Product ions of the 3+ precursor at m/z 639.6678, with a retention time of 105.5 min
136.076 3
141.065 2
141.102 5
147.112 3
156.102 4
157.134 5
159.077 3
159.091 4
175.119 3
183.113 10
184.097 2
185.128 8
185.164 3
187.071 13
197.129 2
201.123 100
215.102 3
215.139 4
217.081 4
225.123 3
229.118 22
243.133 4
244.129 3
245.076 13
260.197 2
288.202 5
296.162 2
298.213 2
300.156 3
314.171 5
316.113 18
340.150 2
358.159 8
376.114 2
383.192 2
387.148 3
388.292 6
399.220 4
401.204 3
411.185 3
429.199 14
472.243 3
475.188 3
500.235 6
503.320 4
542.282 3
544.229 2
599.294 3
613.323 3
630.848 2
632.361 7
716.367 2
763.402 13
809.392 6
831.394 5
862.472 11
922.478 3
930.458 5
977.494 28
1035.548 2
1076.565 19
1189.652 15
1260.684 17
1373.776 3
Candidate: DLADEIALVDVMEDKLK (prob. 99%)
Molecular formula: C83H141N19O30S
Mass error: +0.2 ppm
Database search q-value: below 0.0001
Order taken from the database: D1-L2, D4-E5
Marked peaks: 147.112 = y1+ | 157.134 = int(LA-CO) | 159.077 = int(AD-CO) | 185.128 = int(LA) | 187.071 = int(AD) | 201.123 = a2+ | 215.102 = int(VD) | 215.139 = int(EI-CO) | 217.081 = int(DE-CO) | 225.123 = int(EI-H2O) | 229.118 = b2+ | 243.133 = int(EI) | 244.129 = int(DK) | 245.076 = int(DE) | 260.197 = y2+ | 296.162 = int(EIA-H2O) | 298.213 = int(IAL) | 300.156 = b3+ | 314.171 = int(EIA) | 316.113 = int(ADE) | 340.150 = int(DEI-H2O) | 358.159 = int(DEI) | 388.292 = y3+ | 429.199 = int(LADE) | 475.188 = int(DVME) | 503.320 = y4+ | 544.229 = b5+ | 630.848 = y11++ | 632.361 = y5+ | 763.402 = y6+ | 862.472 = y7+ | 977.494 = y8+ | 1076.565 = y9+ | 1189.652 = y10+ | 1260.684 = y11+ | 1373.776 = y12+

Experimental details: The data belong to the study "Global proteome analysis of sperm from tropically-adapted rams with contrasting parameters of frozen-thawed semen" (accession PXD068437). The sample derives from Ovis aries. Enzymatic digestion was performed using trypsin. Analysis was carried out on Q Exactive Plus.